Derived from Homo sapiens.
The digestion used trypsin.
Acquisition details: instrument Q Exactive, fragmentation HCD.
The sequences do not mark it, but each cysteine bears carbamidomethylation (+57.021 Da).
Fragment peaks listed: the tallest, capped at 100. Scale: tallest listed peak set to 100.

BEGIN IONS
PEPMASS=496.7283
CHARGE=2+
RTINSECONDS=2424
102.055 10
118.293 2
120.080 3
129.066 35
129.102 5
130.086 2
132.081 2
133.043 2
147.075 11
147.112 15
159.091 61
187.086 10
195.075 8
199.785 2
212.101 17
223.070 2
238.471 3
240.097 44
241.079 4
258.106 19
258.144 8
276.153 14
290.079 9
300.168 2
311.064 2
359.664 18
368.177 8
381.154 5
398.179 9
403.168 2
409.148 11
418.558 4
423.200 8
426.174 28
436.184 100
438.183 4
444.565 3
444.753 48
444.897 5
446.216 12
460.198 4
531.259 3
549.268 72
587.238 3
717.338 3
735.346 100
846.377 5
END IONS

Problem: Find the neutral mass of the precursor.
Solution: 991.442 Da, found by subtracting 1.00728 from the m/z and multiplying the difference by 2.

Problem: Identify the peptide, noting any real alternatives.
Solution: EQWLCEK
P(correct): 99%

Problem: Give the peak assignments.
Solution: 102.055: a1+, 129.102: y1-H2O+, 130.086: y1-NH3+, 133.043: Imm-C(cam), 147.112: y1+, 159.091: Imm-W, 240.097: b2-H2O+, 241.079: b2-NH3+, 258.106: b2+, 258.144: y2-H2O+, 276.153: y2+, 290.079: int CE, 300.168: int WL, 359.664: y5-NH3++, 368.177: y5++, 423.200: y6-H2O++, 426.174: b3-H2O+, 436.184: y3+, 460.198: int WLC, 531.259: y4-H2O+, 549.268: y4+, 717.338: y5-H2O+, 735.346: y5+, 846.377: y6-NH3+